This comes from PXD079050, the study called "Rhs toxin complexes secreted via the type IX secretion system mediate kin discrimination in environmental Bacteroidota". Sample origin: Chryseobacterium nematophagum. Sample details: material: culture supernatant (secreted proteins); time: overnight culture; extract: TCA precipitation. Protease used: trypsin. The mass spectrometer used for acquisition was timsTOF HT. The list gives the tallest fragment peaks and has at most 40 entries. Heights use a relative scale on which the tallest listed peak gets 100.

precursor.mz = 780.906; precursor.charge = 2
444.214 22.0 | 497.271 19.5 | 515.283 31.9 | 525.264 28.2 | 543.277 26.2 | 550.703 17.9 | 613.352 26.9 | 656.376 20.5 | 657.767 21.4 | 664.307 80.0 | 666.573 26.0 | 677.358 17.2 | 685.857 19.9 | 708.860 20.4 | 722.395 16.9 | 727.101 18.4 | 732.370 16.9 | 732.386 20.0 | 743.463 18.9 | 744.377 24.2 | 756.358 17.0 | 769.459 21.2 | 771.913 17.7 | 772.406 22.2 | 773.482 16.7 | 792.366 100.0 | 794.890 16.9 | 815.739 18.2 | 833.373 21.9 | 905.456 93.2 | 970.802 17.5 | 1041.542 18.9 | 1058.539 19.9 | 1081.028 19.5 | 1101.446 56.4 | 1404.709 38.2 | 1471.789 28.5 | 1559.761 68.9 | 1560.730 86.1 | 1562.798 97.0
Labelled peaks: 444.214 b5+ | 515.283 a6+ | 525.264 b6-H2O+ | 543.277 b6+ | 664.307 y5+ | 769.459 b8+ | 771.913 parent-H2O++ | 772.406 parent-NH3++ | 792.366 y6+ | 905.456 y7+ | 1404.709 y12+
Suggested sequence: GVTGEVLLQLC(+57.02)ESR, 0.90
Modified residues: carbamidomethylation on C11; Elemental formula: C65H113N19O23S; Share of listed intensity explained: 37%; Bond coverage: 6 of 13; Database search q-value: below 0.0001; Protein: Small ribosomal subunit protein uS4 (rpsD, A0A3M7LGA5); Organism: Chryseobacterium nematophagum; Observed mass: 1559.797 Da